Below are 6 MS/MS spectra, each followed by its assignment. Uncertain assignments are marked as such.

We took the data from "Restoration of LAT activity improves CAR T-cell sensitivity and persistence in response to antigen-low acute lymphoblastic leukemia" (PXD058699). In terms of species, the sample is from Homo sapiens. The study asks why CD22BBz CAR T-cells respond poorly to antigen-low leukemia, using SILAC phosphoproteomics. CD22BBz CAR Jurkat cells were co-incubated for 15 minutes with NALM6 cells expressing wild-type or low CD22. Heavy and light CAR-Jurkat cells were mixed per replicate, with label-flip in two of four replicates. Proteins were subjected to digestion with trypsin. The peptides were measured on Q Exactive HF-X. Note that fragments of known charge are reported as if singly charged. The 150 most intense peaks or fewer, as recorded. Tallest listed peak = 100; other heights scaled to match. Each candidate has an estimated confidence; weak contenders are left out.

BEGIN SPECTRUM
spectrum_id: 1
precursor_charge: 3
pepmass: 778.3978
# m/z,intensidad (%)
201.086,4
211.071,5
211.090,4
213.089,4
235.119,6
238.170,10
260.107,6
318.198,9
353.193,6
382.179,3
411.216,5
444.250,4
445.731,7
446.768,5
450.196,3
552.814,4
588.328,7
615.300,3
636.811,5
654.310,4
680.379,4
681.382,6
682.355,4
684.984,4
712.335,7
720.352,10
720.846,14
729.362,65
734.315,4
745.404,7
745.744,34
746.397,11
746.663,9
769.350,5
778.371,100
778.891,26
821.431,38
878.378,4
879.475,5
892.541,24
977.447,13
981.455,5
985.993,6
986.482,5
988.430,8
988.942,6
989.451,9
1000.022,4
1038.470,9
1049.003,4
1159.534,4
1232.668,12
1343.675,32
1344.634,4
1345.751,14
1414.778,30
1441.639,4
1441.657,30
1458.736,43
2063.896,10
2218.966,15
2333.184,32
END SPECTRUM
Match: K(+4.03)K(+4.03)PGDASSLPDAGLS(+79.97)PGSQVDSK(+4.03) (confidence 90%)
Modified residues: a SILAC label on K1, a SILAC label on K2, phosphorylation on S15 and a SILAC label on K23
Formula: C94H146[2H]12N27O39P
Explained intensity: 43%
Matched peaks: 213.09 = internal PD; 238.17 = y2; 353.19 = y3; 411.22 = y8++; 445.73 = y9-H3PO4++; 446.77 = b9++; 552.81 = b11++; 588.33 = b12++; 615.30 = y12++; 712.34 = y14-H2O++; 745.74 = prec-H3PO4+++; 769.35 = y15-NH3++; 821.43 = y8; 892.54 = b9; 977.45 = y20-H2O++; 985.99 = y21-H3PO4++; 988.43 = y9; 1232.67 = b13; 1343.68 = y14-H3PO4; 1345.75 = b14; 1414.78 = b15-H3PO4; 1441.66 = y14; 2333.18 = prec

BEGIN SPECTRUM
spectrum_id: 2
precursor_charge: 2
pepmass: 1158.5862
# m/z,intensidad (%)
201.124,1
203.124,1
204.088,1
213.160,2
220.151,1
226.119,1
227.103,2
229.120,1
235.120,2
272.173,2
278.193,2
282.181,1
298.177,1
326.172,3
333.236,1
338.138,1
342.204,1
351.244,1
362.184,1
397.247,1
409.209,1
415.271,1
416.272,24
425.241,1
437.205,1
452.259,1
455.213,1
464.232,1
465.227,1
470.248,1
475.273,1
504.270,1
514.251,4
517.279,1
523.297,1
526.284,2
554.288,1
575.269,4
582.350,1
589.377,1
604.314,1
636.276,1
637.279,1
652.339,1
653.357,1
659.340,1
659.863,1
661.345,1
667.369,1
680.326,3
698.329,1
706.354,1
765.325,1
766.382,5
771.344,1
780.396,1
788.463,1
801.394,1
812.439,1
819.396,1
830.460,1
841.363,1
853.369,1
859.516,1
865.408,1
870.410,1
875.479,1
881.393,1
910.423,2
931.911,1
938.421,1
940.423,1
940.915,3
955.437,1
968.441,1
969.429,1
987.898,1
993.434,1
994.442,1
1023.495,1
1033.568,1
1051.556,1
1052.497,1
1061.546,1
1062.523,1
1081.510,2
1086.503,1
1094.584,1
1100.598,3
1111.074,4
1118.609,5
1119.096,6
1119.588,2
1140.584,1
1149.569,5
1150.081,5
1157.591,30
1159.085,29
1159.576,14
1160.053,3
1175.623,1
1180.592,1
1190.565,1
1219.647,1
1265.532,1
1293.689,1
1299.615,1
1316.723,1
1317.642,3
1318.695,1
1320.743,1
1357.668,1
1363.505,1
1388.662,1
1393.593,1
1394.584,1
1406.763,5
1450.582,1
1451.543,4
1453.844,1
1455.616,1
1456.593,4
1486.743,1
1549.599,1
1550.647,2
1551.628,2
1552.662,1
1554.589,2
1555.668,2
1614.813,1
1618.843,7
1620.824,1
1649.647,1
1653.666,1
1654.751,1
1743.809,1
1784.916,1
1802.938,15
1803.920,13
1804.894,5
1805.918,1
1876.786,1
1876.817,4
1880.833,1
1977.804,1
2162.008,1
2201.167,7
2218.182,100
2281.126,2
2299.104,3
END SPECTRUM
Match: GR(+6.02)LT(+79.97)PSPDIIVLSDNEASSPR(+6.02) (confidence 90%)
Modified residues: a heavy SILAC label on R2, phosphorylation on T4 and a heavy SILAC label on R21
Formula: C82[13C]12H159N28O37P
Explained intensity: 19%
Matched peaks: 203.12 = b2-NH3; 220.15 = b2; 278.19 = y2; 326.17 = internal PDI; 333.24 = b3; 342.20 = internal DII; 416.27 = b4-H3PO4; 452.26 = y4; 514.25 = b4; 523.30 = y5; 652.34 = y6; 680.33 = b6-H2O; 698.33 = b6; 766.38 = y7; 812.44 = b8-H3PO4; 910.42 = b8; 968.44 = y9; 1023.50 = b9; 1180.59 = y11; 1293.69 = y12; 1406.76 = y13; 1618.84 = y15; 1784.92 = y17-H2O; 1802.94 = y17

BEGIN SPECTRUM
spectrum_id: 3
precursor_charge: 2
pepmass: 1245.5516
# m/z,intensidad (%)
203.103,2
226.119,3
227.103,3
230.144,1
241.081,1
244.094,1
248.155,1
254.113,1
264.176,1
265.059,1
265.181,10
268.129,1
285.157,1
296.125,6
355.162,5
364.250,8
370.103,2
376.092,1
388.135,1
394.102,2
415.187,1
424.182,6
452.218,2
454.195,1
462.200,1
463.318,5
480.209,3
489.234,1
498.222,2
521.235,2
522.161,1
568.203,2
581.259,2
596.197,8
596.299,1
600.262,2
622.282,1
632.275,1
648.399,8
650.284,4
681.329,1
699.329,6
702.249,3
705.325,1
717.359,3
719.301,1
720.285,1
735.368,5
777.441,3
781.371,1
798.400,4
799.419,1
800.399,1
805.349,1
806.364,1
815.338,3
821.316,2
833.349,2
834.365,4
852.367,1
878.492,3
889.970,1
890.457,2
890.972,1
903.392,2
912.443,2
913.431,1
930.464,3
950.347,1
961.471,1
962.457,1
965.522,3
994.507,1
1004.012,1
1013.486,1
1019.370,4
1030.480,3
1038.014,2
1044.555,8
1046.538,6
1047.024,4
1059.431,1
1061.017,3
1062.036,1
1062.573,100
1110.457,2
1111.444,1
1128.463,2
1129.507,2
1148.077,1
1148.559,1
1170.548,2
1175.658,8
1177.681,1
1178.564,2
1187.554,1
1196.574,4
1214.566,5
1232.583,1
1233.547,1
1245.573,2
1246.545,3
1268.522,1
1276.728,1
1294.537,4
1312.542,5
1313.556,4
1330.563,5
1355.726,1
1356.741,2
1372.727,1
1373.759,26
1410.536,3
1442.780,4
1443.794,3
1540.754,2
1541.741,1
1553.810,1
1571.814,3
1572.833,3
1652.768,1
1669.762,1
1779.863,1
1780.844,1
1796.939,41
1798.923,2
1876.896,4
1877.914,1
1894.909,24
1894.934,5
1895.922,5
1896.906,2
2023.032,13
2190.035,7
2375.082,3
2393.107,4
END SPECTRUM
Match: TTS(+79.97)PEPQES(+79.97)PTLPSTEGQVVNK(+4.03) (confidence 98%)
Modified residues: phosphorylation on S3, phosphorylation on S9 and a SILAC label on K22
Formula: C98H158[2H]4N26O45P2
Explained intensity: 67%
Matched peaks: 203.10 = b2; 226.12 = internal PQ; 227.10 = internal PE; 248.16 = y2-NH3; 265.06 = internal S(+79.97)P; 265.18 = y2; 285.16 = internal GQV; 355.16 = internal EPQ; 364.25 = y3; 370.10 = b3; 376.09 = internal S(+79.97)PE-H2O; 394.10 = internal S(+79.97)PE; 452.22 = internal PEPQ; 463.32 = y4; 498.22 = b5-H3PO4; 522.16 = internal PQES(+79.97); 568.20 = a5; 581.26 = internal PEPQE; 596.20 = b5; 600.26 = internal PSTEGQ; 648.40 = y6; 777.44 = y7; 821.32 = b7; 852.37 = b8-H3PO4; 878.49 = y8; 950.35 = b8; 965.52 = y9; 1019.37 = b9-H3PO4; 1044.56 = y10-H2O; 1061.02 = y19++; 1062.57 = y10; 1175.66 = y11; 1196.57 = prec-H3PO4++; 1330.56 = b12-H3PO4; 1356.74 = y13-NH3; 1373.76 = y13; 1410.54 = b12-H2O; 1442.78 = y14-H3PO4; 1443.79 = y14-H3PO4 iso1; 1540.75 = y14; 1571.81 = y15-H3PO4; 1652.77 = y15-NH3; 1779.86 = y16-H2O; 1780.84 = y16-NH3; 1796.94 = y17-H3PO4; 1876.90 = y17-H2O; 1877.91 = y17-H2O iso1; 1894.91 = y17; 1895.92 = y17 iso1; 2023.03 = y19-H3PO4; 2190.04 = y20-H3PO4

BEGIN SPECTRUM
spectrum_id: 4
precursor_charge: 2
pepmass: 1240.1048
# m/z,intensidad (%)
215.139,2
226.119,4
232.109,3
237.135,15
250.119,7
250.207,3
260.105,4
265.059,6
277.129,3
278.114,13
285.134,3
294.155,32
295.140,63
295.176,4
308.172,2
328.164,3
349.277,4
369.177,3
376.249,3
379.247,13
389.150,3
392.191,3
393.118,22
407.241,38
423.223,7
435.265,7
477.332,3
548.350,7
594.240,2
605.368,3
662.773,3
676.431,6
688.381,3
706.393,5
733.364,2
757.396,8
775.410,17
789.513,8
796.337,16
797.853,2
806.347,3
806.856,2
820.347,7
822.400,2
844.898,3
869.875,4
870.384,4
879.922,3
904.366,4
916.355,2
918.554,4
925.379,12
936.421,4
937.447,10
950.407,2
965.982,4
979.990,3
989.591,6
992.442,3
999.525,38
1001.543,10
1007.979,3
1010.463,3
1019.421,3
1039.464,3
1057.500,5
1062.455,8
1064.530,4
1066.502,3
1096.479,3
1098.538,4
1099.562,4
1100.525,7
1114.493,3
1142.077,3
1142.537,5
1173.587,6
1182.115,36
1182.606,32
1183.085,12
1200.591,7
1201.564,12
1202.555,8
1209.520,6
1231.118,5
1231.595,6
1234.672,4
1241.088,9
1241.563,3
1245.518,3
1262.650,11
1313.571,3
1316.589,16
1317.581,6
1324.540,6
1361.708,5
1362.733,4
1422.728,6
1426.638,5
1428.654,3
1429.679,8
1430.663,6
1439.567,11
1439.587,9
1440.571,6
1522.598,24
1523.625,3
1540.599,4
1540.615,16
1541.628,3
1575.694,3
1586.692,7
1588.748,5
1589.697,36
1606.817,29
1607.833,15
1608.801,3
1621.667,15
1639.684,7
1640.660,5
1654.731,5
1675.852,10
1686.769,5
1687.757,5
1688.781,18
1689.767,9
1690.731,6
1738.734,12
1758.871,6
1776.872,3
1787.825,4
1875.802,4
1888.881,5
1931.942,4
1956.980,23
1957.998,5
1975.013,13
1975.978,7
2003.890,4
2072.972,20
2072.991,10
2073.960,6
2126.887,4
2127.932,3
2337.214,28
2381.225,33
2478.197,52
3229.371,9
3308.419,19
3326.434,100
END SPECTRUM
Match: VHGLPTTS(+79.97)PSGMNMAELAQQVVK(+4.03) (confidence 95%)
Modified residues: phosphorylation on S8 and a SILAC label on K23
Formula: C102H168[2H]4N29O36PS2
Explained intensity: 20%
Matched peaks: 237.14 = b2; 250.21 = y2; 294.16 = b3; 349.28 = y3; 379.25 = a4; 407.24 = b4; 477.33 = y4; 676.43 = y6; 688.38 = b7-H2O; 706.39 = b7; 775.41 = b8-H3PO4; 789.51 = y7; 918.55 = y8; 989.59 = y9; 1039.46 = b10-H2O; 1066.50 = b21-H3PO4++; 1096.48 = b11-H2O; 1114.49 = b11; 1231.12 = prec-H2O++; 1231.60 = prec-NH3++; 1234.67 = y11; 1245.52 = b12; 1422.73 = y13; 1606.82 = y15; 1607.83 = y15 iso1; 1675.85 = y16-H3PO4; 1776.87 = b18-H3PO4; 1975.01 = y19-H3PO4; 2072.97 = y19; 2073.96 = y19 iso1

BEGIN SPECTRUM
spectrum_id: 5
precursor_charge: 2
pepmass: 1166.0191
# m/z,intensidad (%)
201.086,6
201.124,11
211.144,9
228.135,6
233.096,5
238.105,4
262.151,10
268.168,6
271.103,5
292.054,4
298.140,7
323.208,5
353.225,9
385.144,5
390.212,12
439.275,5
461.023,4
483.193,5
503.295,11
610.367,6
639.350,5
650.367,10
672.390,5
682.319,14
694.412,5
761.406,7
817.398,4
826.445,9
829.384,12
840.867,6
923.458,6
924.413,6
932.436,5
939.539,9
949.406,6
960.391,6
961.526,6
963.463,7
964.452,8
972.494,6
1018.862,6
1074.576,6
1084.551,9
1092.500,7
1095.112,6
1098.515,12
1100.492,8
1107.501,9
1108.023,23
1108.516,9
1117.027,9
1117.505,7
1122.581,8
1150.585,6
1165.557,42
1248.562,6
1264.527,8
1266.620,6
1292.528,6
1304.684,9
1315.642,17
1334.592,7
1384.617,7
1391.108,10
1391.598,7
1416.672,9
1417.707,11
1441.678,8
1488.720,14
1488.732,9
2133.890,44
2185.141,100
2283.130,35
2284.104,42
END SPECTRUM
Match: S(+79.97)GSSSPDSEITELK(+4.03)FPSINHD (confidence 60%); else SGSSS(+79.97)PDSEITELK(+4.03)FPSINHD (confidence 15%); else SGSS(+79.97)SPDSEITELK(+4.03)FPSINHD (confidence 5%); else SGS(+79.97)SSPDSEITELK(+4.03)FPSINHD (confidence 5%); else another sequence or form (confidence 15%)
The doubt is over which residue is modified.
Matched peaks under the best match: 271.10 = y2; 385.14 = y3; 682.32 = y6; 829.38 = y7; 923.46 = y16++; 1074.58 = y9; 1117.03 = prec-H3PO4++; 1304.68 = y11

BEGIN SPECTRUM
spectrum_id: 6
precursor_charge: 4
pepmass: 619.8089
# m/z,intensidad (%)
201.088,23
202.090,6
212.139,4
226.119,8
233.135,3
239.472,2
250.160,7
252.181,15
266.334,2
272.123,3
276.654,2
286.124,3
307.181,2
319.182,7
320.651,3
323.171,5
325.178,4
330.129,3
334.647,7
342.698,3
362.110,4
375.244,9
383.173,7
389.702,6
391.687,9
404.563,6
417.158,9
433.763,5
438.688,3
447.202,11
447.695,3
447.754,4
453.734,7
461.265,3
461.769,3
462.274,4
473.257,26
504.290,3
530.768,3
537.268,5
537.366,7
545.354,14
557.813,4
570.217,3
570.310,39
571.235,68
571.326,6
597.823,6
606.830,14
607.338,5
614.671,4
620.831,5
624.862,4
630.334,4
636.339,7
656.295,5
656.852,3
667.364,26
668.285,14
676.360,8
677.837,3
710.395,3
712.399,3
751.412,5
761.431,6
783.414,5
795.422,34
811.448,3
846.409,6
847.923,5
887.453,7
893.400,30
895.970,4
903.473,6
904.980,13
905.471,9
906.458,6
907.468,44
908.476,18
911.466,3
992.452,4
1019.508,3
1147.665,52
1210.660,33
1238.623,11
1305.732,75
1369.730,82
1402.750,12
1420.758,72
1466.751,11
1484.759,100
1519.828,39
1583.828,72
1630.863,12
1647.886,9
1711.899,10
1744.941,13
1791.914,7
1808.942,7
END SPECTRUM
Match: SR(+6.02)S(+79.97)PGPPQVDGTPTM(+15.99)SLER(+6.02)PPR(+6.02) (confidence 98%)
Modified residues: a heavy SILAC label on R2, phosphorylation on S3, oxidation on M15, a heavy SILAC label on R19 and a heavy SILAC label on R22
Formula: C81[13C]18H165N32O37PS
Explained intensity: 72%
Matched peaks: 226.12 = internal PQ; 233.14 = b2-NH3; 250.16 = b2; 272.12 = internal VDG; 286.12 = b5++; 319.18 = b3-H3PO4; 323.17 = internal PPQ; 330.13 = internal R(+6.02)S(+79.97); 334.65 = b6++; 375.24 = y3; 383.17 = b7++; 404.56 = y10+++; 417.16 = b3; 433.76 = y7++; 438.69 = b8-NH3++; 447.20 = b8++; 447.75 = b9-H3PO4++; 473.26 = b5-H3PO4; 537.27 = internal PPQVD; 537.37 = y4; 557.81 = y9++; 570.31 = b6-H3PO4; 571.24 = b5; 597.82 = y10-NH3++; 624.86 = y11-CH4SO++; 656.85 = y11++; 667.36 = b7-H3PO4; 668.29 = b6; 676.36 = y12-H2O++; 783.41 = y14-H2O++; 795.42 = b8-H3PO4; 847.92 = y15-NH3++; 893.40 = b8; 895.97 = y16-H2O++; 904.98 = y16++; 1147.67 = y10-CH4SO; 1305.73 = y12-CH4SO; 1369.73 = y12; 1420.76 = y13-CH4SO; 1466.75 = y13-H2O; 1484.76 = y13; 1519.83 = y14-CH4SO; 1583.83 = y14; 1647.89 = y15-CH4SO; 1711.90 = y15; 1744.94 = y16-CH4SO; 1791.91 = y16-NH3; 1808.94 = y16